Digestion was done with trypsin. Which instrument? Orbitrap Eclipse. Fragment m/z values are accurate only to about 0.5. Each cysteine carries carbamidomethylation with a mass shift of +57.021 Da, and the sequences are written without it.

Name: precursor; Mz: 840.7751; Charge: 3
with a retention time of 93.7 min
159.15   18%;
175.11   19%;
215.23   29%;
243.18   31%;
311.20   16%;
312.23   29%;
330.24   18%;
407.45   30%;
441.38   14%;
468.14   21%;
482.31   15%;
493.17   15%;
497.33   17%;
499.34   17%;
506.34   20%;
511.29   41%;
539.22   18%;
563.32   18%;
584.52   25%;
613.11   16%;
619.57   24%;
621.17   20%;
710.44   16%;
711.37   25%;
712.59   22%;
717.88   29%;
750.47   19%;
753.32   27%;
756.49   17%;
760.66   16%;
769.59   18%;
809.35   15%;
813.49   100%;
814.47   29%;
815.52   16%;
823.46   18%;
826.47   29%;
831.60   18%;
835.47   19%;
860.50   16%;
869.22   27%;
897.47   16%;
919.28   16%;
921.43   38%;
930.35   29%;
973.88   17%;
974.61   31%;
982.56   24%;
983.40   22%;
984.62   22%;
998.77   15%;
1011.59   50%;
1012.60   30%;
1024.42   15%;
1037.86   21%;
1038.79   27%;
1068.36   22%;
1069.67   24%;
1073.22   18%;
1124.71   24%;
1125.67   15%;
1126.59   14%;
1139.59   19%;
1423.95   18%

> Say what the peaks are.
175.11: y1; 312.23: y2; 511.29: y4; 711.37: y6; 826.47: y7; 897.47: y8; 1011.59: y9; 506.34: y9(2+); 1124.71: y10; 619.57: y11(2+); 869.22: y16(2+); 982.56: y18(2+); 1139.59: y21(2+); 243.18: b2; 330.24: b3; 215.23: a2; 756.49: a7; 1069.67: a10; 1012.60: y9+i; 1125.67: y10+i

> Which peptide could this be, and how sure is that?
IESVQQVEALADLLNADTVAQHR 99%

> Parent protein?
GTPase (TGME49_204350, S8GN97), residues 733 to 755.

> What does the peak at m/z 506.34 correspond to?
For m/z 506.34, the assignment is y9(2+): the last 9 residues (NADTVAQHR), charge 2+.